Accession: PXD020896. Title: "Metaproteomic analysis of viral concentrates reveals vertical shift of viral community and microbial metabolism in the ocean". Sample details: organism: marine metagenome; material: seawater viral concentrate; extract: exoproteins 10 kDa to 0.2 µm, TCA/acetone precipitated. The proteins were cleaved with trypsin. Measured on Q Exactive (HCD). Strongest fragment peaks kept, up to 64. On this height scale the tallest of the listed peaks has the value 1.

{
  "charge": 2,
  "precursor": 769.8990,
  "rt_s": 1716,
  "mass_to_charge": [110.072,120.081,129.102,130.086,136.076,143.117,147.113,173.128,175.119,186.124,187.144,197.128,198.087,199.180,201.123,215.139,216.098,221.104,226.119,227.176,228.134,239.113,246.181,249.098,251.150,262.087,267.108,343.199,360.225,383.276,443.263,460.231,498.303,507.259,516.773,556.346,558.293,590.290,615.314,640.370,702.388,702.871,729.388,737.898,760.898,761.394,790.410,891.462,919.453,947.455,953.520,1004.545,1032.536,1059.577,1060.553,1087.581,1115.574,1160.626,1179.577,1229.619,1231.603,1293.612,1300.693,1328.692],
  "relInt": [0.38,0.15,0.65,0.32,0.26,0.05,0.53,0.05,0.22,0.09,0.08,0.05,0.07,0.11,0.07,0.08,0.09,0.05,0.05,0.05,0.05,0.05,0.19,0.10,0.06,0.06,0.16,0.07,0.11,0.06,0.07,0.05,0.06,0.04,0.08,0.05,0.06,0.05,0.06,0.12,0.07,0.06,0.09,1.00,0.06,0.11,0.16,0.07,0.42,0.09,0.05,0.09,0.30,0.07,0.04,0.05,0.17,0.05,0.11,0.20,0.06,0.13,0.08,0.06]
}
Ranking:
- LLRDYQ[Deamidated]ELM[Oxidation]NVK (confident, 98%)
Modifications: deamidation on Q6 and oxidation on M9
Chemical formula: C67H111N17O22S
Calculated monoisotopic mass: 1537.7810 Da
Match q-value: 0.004
Neutral mass: 1537.783 Da
Assigned peaks: 147.113 [y1] | 246.181 [y2] | 360.225 [y3] | 507.259 [y4] | 227.176 [b2] | 383.276 [b3] | 498.303 [b4] | 790.410 [b6] | 919.453 [b7] | 460.231 [b7++] | 1032.536 [b8] | 516.773 [b8++] | 1179.577 [b9] | 590.290 [b9++] | 1293.612 [b10] | 129.102 [y1-H2O] | 130.086 [y1-NH3] | 343.199 [y3-NH3] | 443.263 [y4-CH4SO] | 556.346 [y5-CH4SO] | 1115.574 [b9-CH4SO] | 1229.619 [b10-CH4SO] | 1328.692 [b11-CH4SO] | 199.180 [a2] | 891.462 [a7] | 1004.545 [a8] | 737.898 [parent-CH4SO++] | 760.898 [parent-H2O++] | 761.394 [parent-NH3++] | 136.076 [imm Y]